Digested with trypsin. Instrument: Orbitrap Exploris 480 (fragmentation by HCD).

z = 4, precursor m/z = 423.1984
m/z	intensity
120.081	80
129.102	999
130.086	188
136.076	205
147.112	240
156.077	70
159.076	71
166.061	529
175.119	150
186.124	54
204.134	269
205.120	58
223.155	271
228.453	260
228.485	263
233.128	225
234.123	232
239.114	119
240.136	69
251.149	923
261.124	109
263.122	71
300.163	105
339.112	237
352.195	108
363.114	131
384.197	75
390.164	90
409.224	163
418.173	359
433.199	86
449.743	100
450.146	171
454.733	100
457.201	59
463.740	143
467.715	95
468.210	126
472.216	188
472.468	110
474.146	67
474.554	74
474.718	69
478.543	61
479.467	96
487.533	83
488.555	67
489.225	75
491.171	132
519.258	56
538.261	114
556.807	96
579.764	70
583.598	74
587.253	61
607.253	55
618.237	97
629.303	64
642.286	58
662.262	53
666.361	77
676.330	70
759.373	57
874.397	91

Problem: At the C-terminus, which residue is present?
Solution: Lysine [K].

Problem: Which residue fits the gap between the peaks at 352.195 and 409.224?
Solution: The spacing of 57.029 matches glycine (G), whose residue mass is 57.021.

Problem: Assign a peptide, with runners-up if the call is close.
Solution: IHTGEKPYQCPECGK
Confidence: 99%

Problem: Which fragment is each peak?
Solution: y1-H2O (129.102), b2 (251.149), y4-H2O (418.173), a2 (223.155), y2 (204.134), y1 (147.112), imm. Y (136.076), y1-NH3 (130.086), b4 (409.224), b8^2+ (463.740), b5 (538.261), b3 (352.195), b8-H2O^2+ (454.733), y6-H2O (618.237), b6 (666.361), b9-NH3^2+ (519.258), y2-H2O (186.124)

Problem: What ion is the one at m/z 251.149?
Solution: m/z 251.149 is labelled b2, which refers to the first 2 residues (IH), charge 1+.